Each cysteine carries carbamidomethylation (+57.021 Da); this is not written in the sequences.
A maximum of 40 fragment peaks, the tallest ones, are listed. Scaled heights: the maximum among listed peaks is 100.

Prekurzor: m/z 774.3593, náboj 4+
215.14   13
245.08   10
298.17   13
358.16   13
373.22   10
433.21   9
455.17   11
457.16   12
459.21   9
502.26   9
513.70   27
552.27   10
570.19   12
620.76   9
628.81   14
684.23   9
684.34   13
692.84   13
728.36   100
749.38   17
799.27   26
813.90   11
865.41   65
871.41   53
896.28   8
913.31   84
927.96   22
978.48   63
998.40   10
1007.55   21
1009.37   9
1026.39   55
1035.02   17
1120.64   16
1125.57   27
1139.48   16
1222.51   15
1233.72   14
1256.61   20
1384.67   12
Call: HADMDNDNLLTIDELQMFIHPEETPR [99%]
Mods: none | Chemical formula: C132H204N36O46S2 | Monoisotopic mass: 3093.4172 Da | Protein match: Reticulocalbin-3 (NEMVEDRAFT_v1g138173, A7SYP9) | Organism: Nematostella vectensis | Order not fixed by the main ion series: H1-M4, N6-D7, F18-I19, P21-E22, T24-R26
Matched peaks: int. LT at 215.14, int. DE at 245.08, int. IDE at 358.16, y3 at 373.22, y7++ at 433.21, b4 at 455.17, b8++ at 457.16, int. TIDE at 459.21, y4 at 502.26, b9++ at 513.70, b5 at 570.19, b11++ at 620.76, y10++ at 628.81, y11++ at 692.84, y6 at 728.36, y12++ at 749.38, b7 at 799.27, y13++ at 813.90, y7 at 865.41, y14++ at 871.41, b8-NH3 at 896.28, b8 at 913.31, y15++ at 927.96, a9 at 998.40, b9-NH3 at 1009.37, b9 at 1026.39, y17++ at 1035.02, y9 at 1125.57, b10 at 1139.48, b11-H2O at 1222.51, y10 at 1256.61, y11 at 1384.67
Looks chimeric with: TTIILTQLIGNYAK [z=2] - y5 at 552.27, y9 at 1007.55, y10 at 1120.64, y11 at 1233.72

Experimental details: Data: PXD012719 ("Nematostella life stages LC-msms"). Species sampled: Nematostella vectensis. The sample was digested using trypsin. Which instrument and fragmentation? Q Exactive and HCD.